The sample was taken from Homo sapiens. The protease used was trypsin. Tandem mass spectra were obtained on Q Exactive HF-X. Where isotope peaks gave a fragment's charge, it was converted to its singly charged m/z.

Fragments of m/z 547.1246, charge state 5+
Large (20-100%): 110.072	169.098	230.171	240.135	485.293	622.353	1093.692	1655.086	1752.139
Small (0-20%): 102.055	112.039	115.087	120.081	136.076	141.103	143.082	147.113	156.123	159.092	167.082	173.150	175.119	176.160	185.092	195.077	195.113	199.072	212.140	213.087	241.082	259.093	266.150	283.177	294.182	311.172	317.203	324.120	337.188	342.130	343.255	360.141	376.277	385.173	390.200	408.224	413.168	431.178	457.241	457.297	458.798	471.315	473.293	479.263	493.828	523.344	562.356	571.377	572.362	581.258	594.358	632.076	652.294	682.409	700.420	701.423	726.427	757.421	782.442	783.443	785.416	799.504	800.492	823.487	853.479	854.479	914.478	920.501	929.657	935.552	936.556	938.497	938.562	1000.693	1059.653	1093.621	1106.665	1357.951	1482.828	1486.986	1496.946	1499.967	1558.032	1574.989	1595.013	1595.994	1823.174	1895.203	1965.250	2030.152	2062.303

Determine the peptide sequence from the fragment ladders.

The precursor ion at m/z 547.1246 carries charge 5+, so its neutral mass is 2730.587 Da.

y ladder, starting at 19.018 for water plus a proton, read from the C-terminus:
y1 376.277: +357.259 = K(+229.16)
y(n) 929.657: +553.380 = residues left unassigned
y(n) 1000.693: +71.036 = A
y(n) 1357.951: +357.258 = K(+229.16)
y(n) 1486.986: +129.035 = E
y(n) 1558.032: +71.046 = A
y(n) 1655.086: +97.054 = P
y(n) 1752.139: +97.053 = P
y(n) 1823.174: +71.035 = A
y(n) 1965.250: +142.076 = perhaps A + A
y(n) 2062.303: +97.053 = P
Delta (MH+ - last y): 669.29 = residues left unassigned

From the N-terminus, the b series, with one proton (1.007) as its origin:
b2 259.093: +258.086 = perhaps E + E
b3 360.141: +101.048 = T
b4 431.178: +71.037 = A

Given the precursor mass, the b ion at 431.178 and the y ion at 2062.303 break bonds that are 239.12 apart: residues left unassigned

From these steps alone: <258.086>TA<239.12>P<142.076>APPAEK[+229.1629]A<553.380>K[+229.1629].

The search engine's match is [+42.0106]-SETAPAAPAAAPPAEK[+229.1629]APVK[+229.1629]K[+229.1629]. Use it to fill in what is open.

- [+42.0106]-SE: calculated 258.085, observed 258.086
- PAA: calculated 239.127, observed 239.12
- AA: calculated 142.074, observed 142.076
- PVK[+229.1629]: calculated 553.379, observed 553.380
Total: 2730.589 Da calculated, 2730.587 Da from the precursor.

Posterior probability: 0.99
Assigned peaks:
1752.139 → y10
1093.692 → y16-H2O 2+
1655.086 → y9
169.098 → internal AP
240.135 → internal APA
230.171 → cleaved tag
342.130 → b3-H2O
141.103 → internal AP-CO
376.277 → y1
929.657 → y4
413.168 → b4-H2O
1823.174 → y11
1558.032 → y8
102.055 → a1
311.172 → internal APAA
241.082 → b2-H2O
1357.951 → y6
1965.250 → y13
1000.693 → y5
360.141 → b3
1486.986 → y7
408.224 → internal PAAPA
337.188 → internal PAAP
652.294 → b7-H2O
632.076 → y12 3+
823.487 → internal PPAEK[+229.1629]A
479.263 → internal PAAPAA
259.093 → b2
2062.303 → y14
266.150 → internal APP
143.082 → internal AA
431.178 → b4
581.258 → b6-H2O
195.113 → internal PP
115.087 → internal AA-CO